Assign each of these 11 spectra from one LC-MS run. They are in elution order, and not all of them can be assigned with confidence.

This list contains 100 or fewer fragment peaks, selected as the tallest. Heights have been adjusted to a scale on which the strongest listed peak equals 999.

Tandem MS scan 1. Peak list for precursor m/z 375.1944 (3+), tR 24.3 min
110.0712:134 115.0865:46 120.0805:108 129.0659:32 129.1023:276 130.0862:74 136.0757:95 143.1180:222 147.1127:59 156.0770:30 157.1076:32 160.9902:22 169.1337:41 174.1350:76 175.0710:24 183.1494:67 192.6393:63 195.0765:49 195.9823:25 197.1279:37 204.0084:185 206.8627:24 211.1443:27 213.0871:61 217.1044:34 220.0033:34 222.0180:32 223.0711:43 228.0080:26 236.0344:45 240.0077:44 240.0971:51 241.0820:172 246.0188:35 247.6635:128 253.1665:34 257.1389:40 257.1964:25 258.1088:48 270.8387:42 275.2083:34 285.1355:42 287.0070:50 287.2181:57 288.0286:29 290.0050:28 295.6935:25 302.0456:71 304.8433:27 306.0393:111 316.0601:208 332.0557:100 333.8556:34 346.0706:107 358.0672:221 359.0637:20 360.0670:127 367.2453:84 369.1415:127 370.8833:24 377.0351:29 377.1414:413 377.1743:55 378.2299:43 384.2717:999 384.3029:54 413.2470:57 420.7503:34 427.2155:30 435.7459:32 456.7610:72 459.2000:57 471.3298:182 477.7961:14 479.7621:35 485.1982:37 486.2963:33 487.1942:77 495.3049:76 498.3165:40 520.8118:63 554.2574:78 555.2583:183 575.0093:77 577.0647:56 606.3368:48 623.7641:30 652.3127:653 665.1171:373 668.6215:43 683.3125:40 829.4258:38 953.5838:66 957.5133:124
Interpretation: not identified

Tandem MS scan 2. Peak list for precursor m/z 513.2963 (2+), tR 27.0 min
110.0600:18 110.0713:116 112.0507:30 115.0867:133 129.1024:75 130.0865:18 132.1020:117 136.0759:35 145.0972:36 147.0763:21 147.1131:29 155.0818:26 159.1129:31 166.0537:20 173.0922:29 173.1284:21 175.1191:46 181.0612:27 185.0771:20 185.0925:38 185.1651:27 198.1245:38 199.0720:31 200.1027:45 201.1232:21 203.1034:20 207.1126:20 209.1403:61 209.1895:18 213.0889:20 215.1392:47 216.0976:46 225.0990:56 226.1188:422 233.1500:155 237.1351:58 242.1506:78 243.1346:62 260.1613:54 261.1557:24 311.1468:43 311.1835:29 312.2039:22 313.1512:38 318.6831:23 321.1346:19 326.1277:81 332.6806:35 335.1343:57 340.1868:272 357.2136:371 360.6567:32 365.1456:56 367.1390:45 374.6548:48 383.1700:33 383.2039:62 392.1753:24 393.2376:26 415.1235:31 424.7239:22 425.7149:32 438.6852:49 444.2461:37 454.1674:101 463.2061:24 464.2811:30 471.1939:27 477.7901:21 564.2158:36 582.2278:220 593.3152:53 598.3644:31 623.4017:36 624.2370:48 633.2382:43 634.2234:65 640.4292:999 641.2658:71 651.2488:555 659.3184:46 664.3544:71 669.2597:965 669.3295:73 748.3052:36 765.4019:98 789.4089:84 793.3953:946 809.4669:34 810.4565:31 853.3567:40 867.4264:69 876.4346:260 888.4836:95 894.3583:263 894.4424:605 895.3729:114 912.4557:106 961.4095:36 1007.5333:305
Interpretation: not identified
Seems to contain ions of: HVRAEAETL [z=2] - y1+ 132.1020, y2+ 233.1500, b2+ 237.1351, b3+ 393.2376, b5+ 593.3152, b6+ 664.3544, y7+ 789.4089, b7+ 793.3953, y8+ 888.4836, b8+ 894.4424

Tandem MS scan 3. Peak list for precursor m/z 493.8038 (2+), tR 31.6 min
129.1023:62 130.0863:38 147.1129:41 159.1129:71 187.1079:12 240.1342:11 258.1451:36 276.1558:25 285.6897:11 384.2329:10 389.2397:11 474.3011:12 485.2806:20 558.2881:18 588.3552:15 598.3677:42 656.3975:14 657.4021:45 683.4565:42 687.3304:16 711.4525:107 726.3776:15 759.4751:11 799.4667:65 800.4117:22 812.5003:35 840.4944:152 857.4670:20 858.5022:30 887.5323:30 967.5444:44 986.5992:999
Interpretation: VQRTLLEK, probability 98%
Ions assigned: {"147.1129": "y1+", "276.1558": "y2+", "389.2397": "y3+", "759.4751": "y6+", "887.5323": "y7+", "384.2329": "b3+", "485.2806": "b4+", "598.3677": "b5+", "711.4525": "b6+", "840.4944": "b7+", "129.1023": "y1-H2O+", "130.0863": "y1-NH3+", "258.1451": "y2-H2O+", "683.4565": "a6+", "812.5003": "a7+", "986.5992": "precursor+"}

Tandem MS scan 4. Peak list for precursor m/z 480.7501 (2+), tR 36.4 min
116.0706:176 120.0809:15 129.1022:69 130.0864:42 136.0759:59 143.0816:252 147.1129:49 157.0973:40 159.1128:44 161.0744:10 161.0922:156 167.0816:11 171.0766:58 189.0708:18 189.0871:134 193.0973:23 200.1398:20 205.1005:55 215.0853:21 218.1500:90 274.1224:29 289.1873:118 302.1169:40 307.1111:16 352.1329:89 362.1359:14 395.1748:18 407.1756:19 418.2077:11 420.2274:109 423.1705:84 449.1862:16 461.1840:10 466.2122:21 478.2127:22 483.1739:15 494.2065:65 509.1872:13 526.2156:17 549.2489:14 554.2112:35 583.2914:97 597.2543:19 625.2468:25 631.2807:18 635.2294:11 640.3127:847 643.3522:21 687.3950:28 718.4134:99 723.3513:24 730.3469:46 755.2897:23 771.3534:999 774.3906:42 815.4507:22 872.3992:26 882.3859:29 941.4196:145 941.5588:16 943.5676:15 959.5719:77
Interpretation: no peptide assigned
Seems to contain ions of: STMGYMAAK [z=2] - y1+ 147.1129, b2+ 189.0871, y2+ 218.1500, y3+ 289.1873, y4+ 420.2274, y5+ 583.2914, y6+ 640.3127, y7+ 771.3534, y8+ 872.3992

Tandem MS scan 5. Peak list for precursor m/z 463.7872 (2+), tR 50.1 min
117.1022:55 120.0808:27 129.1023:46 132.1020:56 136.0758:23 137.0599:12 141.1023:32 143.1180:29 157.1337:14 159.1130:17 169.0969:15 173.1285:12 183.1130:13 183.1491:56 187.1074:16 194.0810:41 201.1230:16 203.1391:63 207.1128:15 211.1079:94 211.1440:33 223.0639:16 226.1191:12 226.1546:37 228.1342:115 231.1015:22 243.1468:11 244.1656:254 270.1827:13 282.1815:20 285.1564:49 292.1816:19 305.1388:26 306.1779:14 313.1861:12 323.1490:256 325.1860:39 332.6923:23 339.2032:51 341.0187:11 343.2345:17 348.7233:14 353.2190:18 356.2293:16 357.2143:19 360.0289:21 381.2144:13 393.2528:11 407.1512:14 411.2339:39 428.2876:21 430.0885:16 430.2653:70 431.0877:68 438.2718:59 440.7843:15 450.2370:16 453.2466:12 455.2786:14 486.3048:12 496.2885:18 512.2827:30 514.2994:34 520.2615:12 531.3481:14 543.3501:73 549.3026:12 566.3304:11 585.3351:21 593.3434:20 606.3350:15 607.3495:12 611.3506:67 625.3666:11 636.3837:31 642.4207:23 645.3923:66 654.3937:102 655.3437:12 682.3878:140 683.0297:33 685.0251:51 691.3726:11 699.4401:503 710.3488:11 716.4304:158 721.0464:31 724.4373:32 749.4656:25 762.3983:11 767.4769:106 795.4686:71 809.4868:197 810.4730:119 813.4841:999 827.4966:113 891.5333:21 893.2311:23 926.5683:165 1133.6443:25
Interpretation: LPANKTVAL, probability 98%
Ions assigned: {"132.1020": "y1+", "203.1391": "y2+", "531.3481": "y5+", "645.3923": "y6+", "716.4304": "y7+", "813.4841": "y8+", "211.1440": "b2+", "282.1815": "b3+", "625.3666": "b6+", "313.1861": "b6++", "724.4373": "b7+", "795.4686": "b8+", "183.1491": "a2+", "767.4769": "a8+", "455.2786": "precursor-NH3++", "926.5683": "precursor+", "411.2339": "int. PANK", "512.2827": "int. PANKT", "611.3506": "int. PANKTV"}
Further peaks fit a co-eluting peptide: VQGVISVPK [z=2] - b2+ 228.1342, y2+ 244.1656, b3+ 285.1564, y3+ 343.2345, y4+ 430.2653, y5+ 543.3501, y6+ 642.4207, y7+ 699.4401, y8+ 827.4966

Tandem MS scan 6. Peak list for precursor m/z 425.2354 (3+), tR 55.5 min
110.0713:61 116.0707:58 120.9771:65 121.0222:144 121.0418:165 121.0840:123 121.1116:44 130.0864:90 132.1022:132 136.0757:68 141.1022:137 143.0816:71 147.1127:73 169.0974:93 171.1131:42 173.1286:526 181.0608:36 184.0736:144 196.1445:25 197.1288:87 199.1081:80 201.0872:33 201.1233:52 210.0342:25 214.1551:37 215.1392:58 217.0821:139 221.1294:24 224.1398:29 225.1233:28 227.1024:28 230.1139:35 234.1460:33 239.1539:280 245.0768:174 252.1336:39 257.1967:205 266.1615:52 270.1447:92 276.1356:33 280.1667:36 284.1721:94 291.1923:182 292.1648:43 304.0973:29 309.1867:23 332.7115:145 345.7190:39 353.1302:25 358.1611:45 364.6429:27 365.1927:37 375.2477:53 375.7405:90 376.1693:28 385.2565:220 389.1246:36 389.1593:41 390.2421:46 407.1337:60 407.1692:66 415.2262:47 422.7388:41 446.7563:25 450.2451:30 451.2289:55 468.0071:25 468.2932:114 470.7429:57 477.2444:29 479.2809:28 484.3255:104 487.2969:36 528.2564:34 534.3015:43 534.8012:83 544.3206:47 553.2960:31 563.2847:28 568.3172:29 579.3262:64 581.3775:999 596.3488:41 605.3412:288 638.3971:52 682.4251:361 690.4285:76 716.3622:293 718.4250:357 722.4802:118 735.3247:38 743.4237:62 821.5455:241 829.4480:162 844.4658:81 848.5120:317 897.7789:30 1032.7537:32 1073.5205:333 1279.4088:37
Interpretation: STQLTFQAIHK, probability 90%
Ions assigned: {"147.1127": "y1+", "284.1721": "y2+", "468.2932": "y4+", "596.3488": "y5+", "743.4237": "y6+", "844.4658": "y7+", "422.7388": "y7++", "479.2809": "y8++", "130.0864": "y1-NH3+", "266.1615": "y2-H2O+", "579.3262": "y5-NH3+", "534.3015": "y9-H2O++", "534.8012": "y9-NH3++", "110.0713": "imm(H)"}

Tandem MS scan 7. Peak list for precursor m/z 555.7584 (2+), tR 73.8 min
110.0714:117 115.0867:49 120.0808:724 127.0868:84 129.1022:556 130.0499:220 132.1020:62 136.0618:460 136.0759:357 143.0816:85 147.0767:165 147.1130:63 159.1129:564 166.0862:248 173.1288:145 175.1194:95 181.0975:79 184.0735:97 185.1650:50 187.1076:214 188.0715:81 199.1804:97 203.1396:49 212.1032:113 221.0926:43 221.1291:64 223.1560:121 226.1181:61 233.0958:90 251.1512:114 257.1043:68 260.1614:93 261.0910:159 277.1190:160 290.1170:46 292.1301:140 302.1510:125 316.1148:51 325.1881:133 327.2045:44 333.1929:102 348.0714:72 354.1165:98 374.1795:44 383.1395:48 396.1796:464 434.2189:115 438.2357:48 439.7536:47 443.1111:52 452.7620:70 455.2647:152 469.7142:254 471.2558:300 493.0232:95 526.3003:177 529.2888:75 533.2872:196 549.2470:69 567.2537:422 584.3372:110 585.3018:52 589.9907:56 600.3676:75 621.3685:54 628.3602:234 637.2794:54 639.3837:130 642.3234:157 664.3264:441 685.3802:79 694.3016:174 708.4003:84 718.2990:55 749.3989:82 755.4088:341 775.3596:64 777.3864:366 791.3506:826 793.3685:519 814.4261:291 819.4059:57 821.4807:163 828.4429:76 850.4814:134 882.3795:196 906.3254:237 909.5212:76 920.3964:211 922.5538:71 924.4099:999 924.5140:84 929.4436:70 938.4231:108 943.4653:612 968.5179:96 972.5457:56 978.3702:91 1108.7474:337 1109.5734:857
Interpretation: none found

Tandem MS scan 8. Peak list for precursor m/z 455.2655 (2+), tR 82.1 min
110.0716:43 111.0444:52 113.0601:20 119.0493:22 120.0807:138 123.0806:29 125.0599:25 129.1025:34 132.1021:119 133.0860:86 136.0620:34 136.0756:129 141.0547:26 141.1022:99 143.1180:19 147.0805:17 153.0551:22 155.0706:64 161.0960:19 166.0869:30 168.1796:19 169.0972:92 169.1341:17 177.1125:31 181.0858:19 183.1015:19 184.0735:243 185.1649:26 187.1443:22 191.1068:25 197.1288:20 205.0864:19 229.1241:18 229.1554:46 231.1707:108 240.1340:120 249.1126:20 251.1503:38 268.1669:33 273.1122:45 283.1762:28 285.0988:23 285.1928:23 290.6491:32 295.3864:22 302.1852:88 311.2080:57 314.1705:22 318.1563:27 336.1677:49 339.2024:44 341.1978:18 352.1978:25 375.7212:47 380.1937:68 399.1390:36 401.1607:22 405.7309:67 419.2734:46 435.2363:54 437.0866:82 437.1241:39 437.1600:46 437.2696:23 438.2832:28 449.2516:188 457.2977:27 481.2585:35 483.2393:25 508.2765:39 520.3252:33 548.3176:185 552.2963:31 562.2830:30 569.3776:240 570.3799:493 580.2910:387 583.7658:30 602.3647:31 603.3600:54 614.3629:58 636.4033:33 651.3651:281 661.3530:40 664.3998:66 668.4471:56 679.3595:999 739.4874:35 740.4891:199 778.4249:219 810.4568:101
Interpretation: VPTHLMVL, probability 90%
Ions assigned: {"132.1021": "y1+", "231.1707": "y2+", "810.4568": "y7+", "405.7309": "y7++", "197.1288": "b2+", "435.2363": "b4+", "548.3176": "b5+", "679.3595": "b6+", "778.4249": "b7+", "661.3530": "b6-H2O+", "169.1341": "a2+", "520.3252": "a5+", "651.3651": "a6+", "318.1563": "int. PTH-H2O", "336.1677": "int. PTH", "352.1978": "int. THL", "449.2516": "int. PTHL", "481.2585": "int. HLMV", "483.2393": "int. THLM", "580.2910": "int. PTHLM", "110.0716": "imm(H)"}

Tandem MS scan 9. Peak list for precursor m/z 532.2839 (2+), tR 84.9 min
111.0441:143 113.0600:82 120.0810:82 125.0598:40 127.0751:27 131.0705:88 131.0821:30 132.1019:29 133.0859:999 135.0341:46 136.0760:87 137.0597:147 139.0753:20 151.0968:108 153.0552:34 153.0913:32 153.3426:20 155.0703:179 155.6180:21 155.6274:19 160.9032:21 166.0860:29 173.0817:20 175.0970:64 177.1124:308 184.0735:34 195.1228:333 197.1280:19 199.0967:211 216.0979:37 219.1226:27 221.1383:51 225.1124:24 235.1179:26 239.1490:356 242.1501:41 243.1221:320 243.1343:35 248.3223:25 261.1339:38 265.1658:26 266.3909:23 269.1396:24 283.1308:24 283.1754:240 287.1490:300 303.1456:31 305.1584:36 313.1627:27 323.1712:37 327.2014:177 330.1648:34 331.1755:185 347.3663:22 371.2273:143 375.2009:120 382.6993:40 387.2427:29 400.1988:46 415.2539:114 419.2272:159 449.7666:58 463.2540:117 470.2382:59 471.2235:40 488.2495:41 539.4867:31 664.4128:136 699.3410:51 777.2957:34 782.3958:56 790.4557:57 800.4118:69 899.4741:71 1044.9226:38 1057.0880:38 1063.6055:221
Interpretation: unassigned

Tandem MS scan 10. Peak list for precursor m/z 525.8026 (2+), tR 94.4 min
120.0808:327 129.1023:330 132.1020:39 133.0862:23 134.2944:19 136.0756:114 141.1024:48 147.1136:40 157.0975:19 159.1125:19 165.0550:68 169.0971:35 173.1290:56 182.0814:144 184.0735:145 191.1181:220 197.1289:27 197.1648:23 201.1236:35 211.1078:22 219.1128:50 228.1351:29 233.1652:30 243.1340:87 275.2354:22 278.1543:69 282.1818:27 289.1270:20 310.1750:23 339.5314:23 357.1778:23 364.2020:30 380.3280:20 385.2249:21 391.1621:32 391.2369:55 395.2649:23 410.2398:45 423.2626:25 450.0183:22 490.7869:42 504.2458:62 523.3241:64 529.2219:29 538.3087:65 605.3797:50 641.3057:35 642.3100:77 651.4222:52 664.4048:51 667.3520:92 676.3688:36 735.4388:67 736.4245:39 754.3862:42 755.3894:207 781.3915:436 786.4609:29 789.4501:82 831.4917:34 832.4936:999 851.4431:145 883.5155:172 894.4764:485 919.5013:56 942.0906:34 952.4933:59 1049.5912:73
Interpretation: AFPALQLKY, probability 95%
Ions assigned: {"182.0814": "y1+", "310.1750": "y2+", "423.2626": "y3+", "664.4048": "y5+", "735.4388": "y6+", "832.4936": "y7+", "219.1128": "b2+", "191.1181": "a2+", "282.1818": "int. PAL", "410.2398": "int. PALQ", "523.3241": "int. PALQL", "651.4222": "int. PALQLK", "120.0808": "imm(F)", "136.0756": "imm(Y)"}
Further peaks fit a co-eluting peptide: GVLNEFIMK [z=2] - y1+ 147.1136, b2+ 157.0975, y2+ 278.1543, y3+ 391.2369, y4+ 538.3087, y5+ 667.3520, y6+ 781.3915, y7+ 894.4764

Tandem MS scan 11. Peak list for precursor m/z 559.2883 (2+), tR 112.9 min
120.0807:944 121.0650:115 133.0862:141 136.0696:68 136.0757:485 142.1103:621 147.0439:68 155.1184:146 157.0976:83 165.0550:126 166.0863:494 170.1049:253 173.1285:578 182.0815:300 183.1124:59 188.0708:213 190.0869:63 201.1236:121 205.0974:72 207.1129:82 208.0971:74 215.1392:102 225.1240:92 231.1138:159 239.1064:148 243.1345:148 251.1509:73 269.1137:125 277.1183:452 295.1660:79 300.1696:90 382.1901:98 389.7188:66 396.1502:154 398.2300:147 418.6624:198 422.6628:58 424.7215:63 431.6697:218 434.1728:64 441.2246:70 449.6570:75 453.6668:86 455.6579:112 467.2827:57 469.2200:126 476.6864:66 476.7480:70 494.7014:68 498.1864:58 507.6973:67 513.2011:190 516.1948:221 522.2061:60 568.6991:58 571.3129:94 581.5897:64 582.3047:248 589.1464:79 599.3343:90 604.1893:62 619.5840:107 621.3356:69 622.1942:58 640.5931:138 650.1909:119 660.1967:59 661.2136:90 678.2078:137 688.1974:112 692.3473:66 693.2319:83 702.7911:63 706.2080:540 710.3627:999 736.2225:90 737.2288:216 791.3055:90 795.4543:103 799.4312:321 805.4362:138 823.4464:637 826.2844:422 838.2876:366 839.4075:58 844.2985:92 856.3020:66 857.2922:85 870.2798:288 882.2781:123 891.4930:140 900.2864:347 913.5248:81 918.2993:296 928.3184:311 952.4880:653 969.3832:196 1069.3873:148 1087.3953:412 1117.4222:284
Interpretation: SPFHLQLEF, probability 85% / anything else, probability 15%
Ions assigned: {"166.0863": "y1+", "469.2200": "b4+", "582.3047": "b5+", "710.3627": "b6+", "823.4464": "b7+", "952.4880": "b8+", "476.7480": "b8++", "277.1183": "y2-H2O+", "692.3473": "b6-H2O+", "805.4362": "b7-H2O+", "157.0976": "a2+", "441.2246": "a4+", "795.4543": "a7+", "382.1901": "int. PFH", "120.0807": "imm(F)"}

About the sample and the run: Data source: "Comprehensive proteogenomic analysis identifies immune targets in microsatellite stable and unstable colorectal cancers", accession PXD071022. Sample species: Homo sapiens. Frozen tumour tissue was homogenised and lysed in CHAPS. MHC I complexes were immunoprecipitated with W6/32, eluted with acid and peptides desalted on C18 stage tips. Runs used a nanoLC Aurora 25 cm C18 column with a 106 min gradient on an Orbitrap Ascend in DDA mode. Note that the peptides were measured with no protease digestion. Which instrument? Orbitrap Ascend.